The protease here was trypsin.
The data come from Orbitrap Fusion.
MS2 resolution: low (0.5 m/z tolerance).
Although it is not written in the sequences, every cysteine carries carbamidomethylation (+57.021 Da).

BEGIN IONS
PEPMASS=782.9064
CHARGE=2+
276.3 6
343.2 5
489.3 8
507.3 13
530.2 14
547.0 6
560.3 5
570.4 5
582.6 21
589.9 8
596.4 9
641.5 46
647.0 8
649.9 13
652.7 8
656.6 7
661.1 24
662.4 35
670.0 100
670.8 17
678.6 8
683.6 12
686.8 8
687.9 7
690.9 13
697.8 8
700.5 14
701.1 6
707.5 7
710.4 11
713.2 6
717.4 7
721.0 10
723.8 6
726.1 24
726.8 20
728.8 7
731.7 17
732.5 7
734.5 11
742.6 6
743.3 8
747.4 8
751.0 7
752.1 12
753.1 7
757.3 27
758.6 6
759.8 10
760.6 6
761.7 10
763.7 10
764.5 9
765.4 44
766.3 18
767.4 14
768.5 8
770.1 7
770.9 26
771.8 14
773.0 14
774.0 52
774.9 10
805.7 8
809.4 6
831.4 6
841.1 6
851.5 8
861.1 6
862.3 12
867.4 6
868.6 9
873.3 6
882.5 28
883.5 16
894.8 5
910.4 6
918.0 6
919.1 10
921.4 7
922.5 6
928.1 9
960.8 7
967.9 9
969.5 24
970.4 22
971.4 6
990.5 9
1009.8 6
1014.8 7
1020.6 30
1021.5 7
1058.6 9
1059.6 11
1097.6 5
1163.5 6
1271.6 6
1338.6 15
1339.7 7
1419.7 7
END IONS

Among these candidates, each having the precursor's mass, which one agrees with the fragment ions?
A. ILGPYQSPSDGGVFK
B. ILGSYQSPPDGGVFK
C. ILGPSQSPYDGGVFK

C = ILGPSQSPYDGGVFK.

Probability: 0.99
Assigned peaks: y5 507.3; y8 882.5; y9 969.5; y12²⁺ 641.5; y13 1338.6; y13²⁺ 670.0; b6 596.4; b10 1058.6; b13 1271.6; y2-H2O 276.3; y5-H2O 489.3; p-H2O²⁺ 774.0; y8 M+1 883.5; y13 M+1 1339.7